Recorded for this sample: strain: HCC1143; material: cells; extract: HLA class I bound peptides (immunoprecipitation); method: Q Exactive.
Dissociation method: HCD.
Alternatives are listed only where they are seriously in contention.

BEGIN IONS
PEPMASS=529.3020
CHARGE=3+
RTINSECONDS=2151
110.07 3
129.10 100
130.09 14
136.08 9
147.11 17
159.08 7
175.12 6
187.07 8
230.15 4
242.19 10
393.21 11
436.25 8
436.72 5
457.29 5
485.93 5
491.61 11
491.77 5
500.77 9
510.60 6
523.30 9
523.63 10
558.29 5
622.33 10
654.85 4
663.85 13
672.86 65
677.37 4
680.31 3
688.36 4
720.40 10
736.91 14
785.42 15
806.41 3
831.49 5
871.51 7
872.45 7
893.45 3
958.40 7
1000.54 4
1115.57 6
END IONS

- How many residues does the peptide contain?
  13 residues long.

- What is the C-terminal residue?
  K (lysine).

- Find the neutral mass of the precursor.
  1584.884 Da, which is the difference m/z − 1.00728 multiplied by 3.

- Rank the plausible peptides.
  LKTKDEPQRETLK
Probability: 0.99

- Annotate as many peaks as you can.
  147.11 -> y1 +K | 436.25 -> y7 2+ | 1000.54 -> y8 +E | 500.77 -> y8 2+ | 1115.57 -> y9 +D | 558.29 -> y9 2+ | 622.33 -> y10 2+ +K | 672.86 -> y11 2+ +T | 736.91 -> y12 2+ +K | 491.61 -> y12 3+ | 242.19 -> b2 +LK | 663.85 -> b11 2+ | 720.40 -> b12 2+ +L | 129.10 -> y1-H2O | 130.09 -> y1-NH3 | 491.77 -> y8-H2O 2+ | 654.85 -> b11-H2O 2+ | 523.30 -> prec-H2O 3+ | 230.15 -> internal KT | 523.63 -> prec-H2O 3+ 13C